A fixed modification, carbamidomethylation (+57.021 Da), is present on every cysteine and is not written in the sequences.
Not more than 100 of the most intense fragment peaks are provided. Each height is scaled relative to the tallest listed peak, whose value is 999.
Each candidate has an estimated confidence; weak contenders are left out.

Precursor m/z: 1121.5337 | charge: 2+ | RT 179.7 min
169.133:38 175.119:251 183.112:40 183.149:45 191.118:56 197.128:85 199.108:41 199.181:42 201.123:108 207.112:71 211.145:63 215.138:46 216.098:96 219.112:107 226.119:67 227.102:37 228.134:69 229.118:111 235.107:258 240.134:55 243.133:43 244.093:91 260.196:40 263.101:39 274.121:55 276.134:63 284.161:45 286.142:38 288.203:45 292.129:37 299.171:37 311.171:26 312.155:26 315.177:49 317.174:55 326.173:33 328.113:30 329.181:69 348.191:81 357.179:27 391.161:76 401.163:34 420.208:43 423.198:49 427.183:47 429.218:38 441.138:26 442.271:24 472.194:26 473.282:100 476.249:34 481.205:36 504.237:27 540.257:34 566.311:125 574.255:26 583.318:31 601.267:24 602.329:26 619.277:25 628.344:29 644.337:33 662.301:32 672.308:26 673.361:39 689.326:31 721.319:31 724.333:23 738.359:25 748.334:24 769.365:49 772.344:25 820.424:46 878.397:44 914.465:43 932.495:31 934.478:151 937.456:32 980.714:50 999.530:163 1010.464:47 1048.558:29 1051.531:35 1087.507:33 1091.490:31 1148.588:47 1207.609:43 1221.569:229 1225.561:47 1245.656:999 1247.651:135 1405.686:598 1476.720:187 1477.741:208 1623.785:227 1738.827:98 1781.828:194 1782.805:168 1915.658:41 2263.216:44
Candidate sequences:
* FAGDLDFACPTLNFAEQVAR	almost certain, 99%
Formula: C100H148N26O31S
Calculated monoisotopic mass: 2241.0525 Da
Error: +0.2 ppm
Matched intensity: 55%
Cleavages seen: 15 of 19
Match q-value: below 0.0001
From protein: Family S9 non-peptidase homologue (S09 family) (A0A3Q0KMM5)
Protein positions: 506-525
Protein's organism: Schistosoma mansoni
Identified fragments: y1+ (175.119); a2+ (191.118); internal-TL-H2O (197.128); internal-PT (199.108); internal-DL-CO (201.123); internal-TL (215.138); b2+ (219.112); internal-LN (228.134); internal-DL (229.118); internal-DF-CO (235.107); internal-AGD (244.093); internal-DF (263.101); b3+ (276.134); internal-QVA (299.171); internal-TLN-H2O (311.171); internal-TLN (329.181); internal-EQV (357.179); b4+ (391.161); internal-GDLD (401.163); y4+ (473.282); a5+ (476.249); b5+ (504.237); b6-H2O+ (601.267); y5+ (602.329); b6+ (619.277); internal-PTLNFA (644.337); y6+ (673.361); b7-H2O+ (748.334); y7+ (820.424); y8+ (934.478); y10+ (1148.588); y11+ (1245.656); y12+ (1405.686); y13+ (1476.720); y14+ (1623.785); y15+ (1738.827)

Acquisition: The analysed material came from Schistosoma mansoni. The sample: material: male head; time: adult, 45 days after mouse infection; sex: male. Protein cleavage by trypsin.